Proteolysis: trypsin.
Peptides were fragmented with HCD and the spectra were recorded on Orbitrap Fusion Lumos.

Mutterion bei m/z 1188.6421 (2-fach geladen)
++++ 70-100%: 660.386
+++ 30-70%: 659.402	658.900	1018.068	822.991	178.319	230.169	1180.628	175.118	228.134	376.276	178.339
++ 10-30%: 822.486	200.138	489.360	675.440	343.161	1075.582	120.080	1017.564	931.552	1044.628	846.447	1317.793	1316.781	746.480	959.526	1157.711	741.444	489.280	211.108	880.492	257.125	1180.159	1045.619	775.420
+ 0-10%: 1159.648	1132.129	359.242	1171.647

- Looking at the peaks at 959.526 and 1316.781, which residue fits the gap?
  Measured gap 357.255 versus residue mass 357.258: a match to lysine (K) with a TMT 6/10/11-plex tag.

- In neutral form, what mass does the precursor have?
  2375.270 Da, which is the difference m/z − 1.00728 multiplied by 2.

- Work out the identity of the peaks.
  * 175.118 = y1
* 359.242 = y3
* 660.386 = y6
* 775.420 = y7
* 846.447 = y8
* 959.526 = y9
* 1316.781 = y10
* 658.900 = y10^2
* 822.486 = y13^2
* 1017.564 = y16^2
* 228.134 = b2
* 343.161 = b3
* 211.108 = b2-NH3
* 200.138 = a2
* 120.080 = Imm-F
* 230.169 = intact tag
* 659.402 = y10^2 iso1
* 1317.793 = y10 iso1

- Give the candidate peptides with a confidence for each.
  NLDFQDVLDK[TMT6plex]LADMGIAIR
Chance of being right: 99%

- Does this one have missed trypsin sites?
  The missed-cleavage count is 1, with no cut after K10.

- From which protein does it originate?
  RNA-splicing ligase RtcB homolog (RTCB, Q9Y3I0), residues 442 to 460.

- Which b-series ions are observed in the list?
  b2 and b3.